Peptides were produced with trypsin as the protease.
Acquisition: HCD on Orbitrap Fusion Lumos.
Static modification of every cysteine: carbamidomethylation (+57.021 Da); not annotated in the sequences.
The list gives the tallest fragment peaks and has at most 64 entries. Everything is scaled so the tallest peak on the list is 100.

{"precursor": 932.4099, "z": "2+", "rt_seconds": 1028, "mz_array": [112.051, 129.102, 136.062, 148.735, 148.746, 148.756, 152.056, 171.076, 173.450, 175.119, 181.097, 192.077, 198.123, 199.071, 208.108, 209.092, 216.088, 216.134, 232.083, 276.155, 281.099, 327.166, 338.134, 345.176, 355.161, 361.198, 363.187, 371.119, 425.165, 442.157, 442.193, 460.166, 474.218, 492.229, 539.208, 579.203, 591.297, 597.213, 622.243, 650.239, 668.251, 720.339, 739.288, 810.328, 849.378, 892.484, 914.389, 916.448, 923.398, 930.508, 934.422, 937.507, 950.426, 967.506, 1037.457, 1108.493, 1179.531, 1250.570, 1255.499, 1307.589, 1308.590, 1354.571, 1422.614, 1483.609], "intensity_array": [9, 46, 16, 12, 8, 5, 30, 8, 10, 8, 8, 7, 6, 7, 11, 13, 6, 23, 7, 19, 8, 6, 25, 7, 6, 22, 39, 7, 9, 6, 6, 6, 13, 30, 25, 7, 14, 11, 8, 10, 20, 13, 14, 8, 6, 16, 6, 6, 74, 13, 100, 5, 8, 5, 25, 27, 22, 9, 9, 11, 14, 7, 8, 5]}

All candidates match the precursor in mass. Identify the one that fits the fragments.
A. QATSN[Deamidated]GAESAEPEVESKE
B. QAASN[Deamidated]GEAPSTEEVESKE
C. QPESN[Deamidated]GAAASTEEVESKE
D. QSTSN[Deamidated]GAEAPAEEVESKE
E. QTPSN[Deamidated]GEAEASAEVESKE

The answer is C, QPESN[Deamidated]GAAASTEEVESKE. Matches (b and y ions) = 5 for A, 9 for B, 16 for C, 6 for D and 6 for E.

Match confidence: 95%
Fragment matches:
ion	m/z
a2	198.123
b2-H2O	208.108
b2-NH3	209.092
internal SK	216.134
y2	276.155
a3	327.166
b3-NH3	338.134
y3-H2O	345.176
b3	355.161
y3	363.187
b4-NH3	425.165
b4	442.193
y4-H2O	474.218
y4	492.229
b5-H2O	539.208
y5	591.297
b6-NH3	597.213
b7-NH3	668.251
y6	720.339
b8-NH3	739.288
b9-NH3	810.328
y7	849.378
b10	914.389
parent-H2O++	923.398
y8	950.426
y9	1037.457
y10	1108.493
y11	1179.531
y12	1250.570
b13-H2O	1255.499
y13	1307.589
y13 M+1	1308.590
b14-H2O	1354.571
y14	1422.614
b15-H2O	1483.609